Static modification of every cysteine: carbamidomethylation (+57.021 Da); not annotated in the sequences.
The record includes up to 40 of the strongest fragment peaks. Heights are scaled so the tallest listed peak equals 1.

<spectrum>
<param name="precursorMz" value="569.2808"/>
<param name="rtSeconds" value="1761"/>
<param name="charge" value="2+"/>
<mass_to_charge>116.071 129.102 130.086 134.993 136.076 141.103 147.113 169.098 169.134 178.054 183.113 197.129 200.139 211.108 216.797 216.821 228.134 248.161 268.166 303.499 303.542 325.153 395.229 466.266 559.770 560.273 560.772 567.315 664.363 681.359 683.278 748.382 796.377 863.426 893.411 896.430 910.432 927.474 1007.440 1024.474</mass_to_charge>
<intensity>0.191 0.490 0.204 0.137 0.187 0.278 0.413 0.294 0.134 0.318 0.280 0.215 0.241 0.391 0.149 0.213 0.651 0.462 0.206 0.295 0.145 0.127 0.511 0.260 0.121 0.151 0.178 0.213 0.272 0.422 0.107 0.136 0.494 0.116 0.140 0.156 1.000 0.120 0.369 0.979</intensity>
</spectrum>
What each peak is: 147.113 y(1)+ | 248.161 y(2)+ | 395.229 y(3)+ | 466.266 y(4)+ | 567.315 y(5)+ | 681.359 y(6)+ | 796.377 y(7)+ | 910.432 y(8)+ | 1024.474 y(9)+ | 228.134 b(2)+ | 129.102 y(1)-H2O+ | 130.086 y(1)-NH3+ | 893.411 y(8)-NH3+ | 1007.440 y(9)-NH3+ | 211.108 b(2)-NH3+ | 325.153 b(3)-NH3+ | 200.139 a(2)+ | 560.273 precursor-H2O++ | 560.772 precursor-NH3++
Proposed sequence: INNDNTAFTK 0.99
PTMs: none; Molecular formula: C48H76N14O18; Monoisotopic mass: 1136.5462 Da; Error: +0.7 ppm; Backbone bonds with an ion: 9 of 9; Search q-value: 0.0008; Protein match: ABC transporter substrate-binding protein (KB449_06530, A0ABT6TDF9); Protein positions: 421-430; Measured neutral mass: 1136.547 Da; Residues the ladder does not order: none

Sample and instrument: The biological material was derived from Cohnella sp. Recorded for this sample: strain: 56 VKM B-36720; genome: JAZDQE000000000; material: culture supernatant (secretome); extract: in-gel tryptic digest. The protease here was trypsin. Data were collected with HCD fragmentation on Q Exactive HF.